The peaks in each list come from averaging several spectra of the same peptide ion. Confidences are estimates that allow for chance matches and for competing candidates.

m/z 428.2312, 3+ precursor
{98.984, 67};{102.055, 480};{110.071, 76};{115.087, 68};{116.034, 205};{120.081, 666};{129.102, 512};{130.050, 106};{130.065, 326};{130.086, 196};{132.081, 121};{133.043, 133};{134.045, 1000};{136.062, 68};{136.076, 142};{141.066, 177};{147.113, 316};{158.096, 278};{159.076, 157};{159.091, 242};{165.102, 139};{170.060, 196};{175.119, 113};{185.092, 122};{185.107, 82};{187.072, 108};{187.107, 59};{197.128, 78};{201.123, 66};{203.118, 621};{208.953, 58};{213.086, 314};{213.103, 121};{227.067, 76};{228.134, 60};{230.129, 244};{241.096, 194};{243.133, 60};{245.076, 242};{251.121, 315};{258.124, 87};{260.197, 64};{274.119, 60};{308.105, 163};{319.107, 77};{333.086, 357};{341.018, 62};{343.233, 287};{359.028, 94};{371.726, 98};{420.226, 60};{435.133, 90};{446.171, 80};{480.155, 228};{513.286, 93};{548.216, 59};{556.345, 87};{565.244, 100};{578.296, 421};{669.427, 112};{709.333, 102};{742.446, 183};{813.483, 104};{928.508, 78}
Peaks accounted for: 147.11 (y1 +K); 742.45 (y6); 371.73 (y6^2); 813.48 (y7 +A); 928.51 (y8 +D); 513.29 (y9^2 +P); 258.12 (b2 +WA); 129.10 (y1-H2O); 130.09 (y1-NH3); 230.13 (a2); 102.06 (Imm-E); 159.09 (Imm-W)
Possible identities:
1) WAPDAPEQLKK (90%)
Theoretical neutral mass: 1281.6717 Da
Backbone bonds with an ion: 5 of 10
Protein: Uncharacterized GST-like protein YncG (yncG, P76117)
Location: 117-127
Residues whose order the peaks leave open: W1-A2, P6-K10

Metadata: The sample comes from Escherichia coli. Fragmentation type: HCD.